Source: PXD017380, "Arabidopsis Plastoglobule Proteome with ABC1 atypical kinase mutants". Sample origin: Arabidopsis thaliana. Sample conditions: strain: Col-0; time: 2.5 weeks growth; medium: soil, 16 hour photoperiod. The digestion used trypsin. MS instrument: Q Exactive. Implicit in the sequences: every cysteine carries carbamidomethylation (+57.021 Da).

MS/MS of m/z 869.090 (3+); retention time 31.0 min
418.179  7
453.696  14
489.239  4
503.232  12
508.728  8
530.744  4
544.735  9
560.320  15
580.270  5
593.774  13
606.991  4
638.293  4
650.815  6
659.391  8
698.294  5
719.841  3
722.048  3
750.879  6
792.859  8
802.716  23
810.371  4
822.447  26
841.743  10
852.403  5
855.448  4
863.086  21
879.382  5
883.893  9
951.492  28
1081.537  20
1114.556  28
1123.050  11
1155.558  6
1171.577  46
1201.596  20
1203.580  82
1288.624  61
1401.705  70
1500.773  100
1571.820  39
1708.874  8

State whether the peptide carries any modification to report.
Yes. To report: oxidation on M4.

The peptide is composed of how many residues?
The peptide has 24 residues.

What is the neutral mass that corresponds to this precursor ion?
That works out to 2604.248 Da: (m/z − 1.00728) × 3.

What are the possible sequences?
1. QAPM[+15.9949]GTGTHHAVLSSYEYVSQGLR	fairly high
2. QAP[+15.9949]MGTGTHHAVLSSYEYVSQGLR	very low
The site of the modification is ambiguous.

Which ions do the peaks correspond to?
560.320 y5
659.391 y6
822.447 y7
951.492 y8
1114.556 y9
1201.596 y10
1288.624 y11
1401.705 y12
1500.773 y13
750.879 y13²⁺
1571.820 y14
1708.874 y15
1081.537 y20²⁺
1203.580 y22²⁺
1171.577 y22-CH4SO²⁺
879.382 b9-H2O
508.728 b10-H2O²⁺
544.735 b11-NH3²⁺
593.774 b12-H2O²⁺
650.815 b13-NH3²⁺
883.893 b17-NH3²⁺
863.086 p-H2O³⁺

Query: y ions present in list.
y5, y6, y7, y8, y9, y10, y11, y12, y13, y14, y15, y20 and y22.

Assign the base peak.
Peak at m/z 1500.773, assigned y13: the last 13 residues (VLSSYEYVSQGLR), charge 1+.

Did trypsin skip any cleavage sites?
No, none.